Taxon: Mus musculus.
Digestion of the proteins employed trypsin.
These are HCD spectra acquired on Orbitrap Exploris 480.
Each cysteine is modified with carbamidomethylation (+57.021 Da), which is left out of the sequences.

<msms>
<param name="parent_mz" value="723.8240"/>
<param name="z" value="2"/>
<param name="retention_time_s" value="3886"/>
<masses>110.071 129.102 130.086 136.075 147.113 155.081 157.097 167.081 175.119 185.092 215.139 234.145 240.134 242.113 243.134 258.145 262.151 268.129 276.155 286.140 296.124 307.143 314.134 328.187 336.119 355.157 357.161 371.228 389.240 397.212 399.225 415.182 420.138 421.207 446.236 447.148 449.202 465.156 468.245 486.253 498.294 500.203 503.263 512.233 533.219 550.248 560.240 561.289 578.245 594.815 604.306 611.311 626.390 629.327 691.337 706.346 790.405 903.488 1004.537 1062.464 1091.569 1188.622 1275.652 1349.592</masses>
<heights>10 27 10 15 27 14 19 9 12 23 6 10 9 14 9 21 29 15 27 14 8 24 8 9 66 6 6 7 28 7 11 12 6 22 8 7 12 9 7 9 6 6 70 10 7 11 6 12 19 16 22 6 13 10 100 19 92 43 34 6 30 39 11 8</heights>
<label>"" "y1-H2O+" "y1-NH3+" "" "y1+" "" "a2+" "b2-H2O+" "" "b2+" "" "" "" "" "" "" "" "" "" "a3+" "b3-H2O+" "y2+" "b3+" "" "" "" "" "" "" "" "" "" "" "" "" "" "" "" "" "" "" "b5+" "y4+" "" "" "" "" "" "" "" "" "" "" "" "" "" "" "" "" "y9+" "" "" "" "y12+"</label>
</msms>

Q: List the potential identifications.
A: {"PSEADDESLPVCK": 0.99}

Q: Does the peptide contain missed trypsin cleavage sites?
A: No site was missed.

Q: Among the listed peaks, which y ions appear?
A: y1, y2, y4, y9 and y12.

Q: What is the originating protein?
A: Ribonuclease P protein subunit p30 (Rpp30, O88796), residues 250 to 262.

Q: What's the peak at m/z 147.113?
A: Peak m/z 147.113 -> y1+: the last residue (K), charge 1+.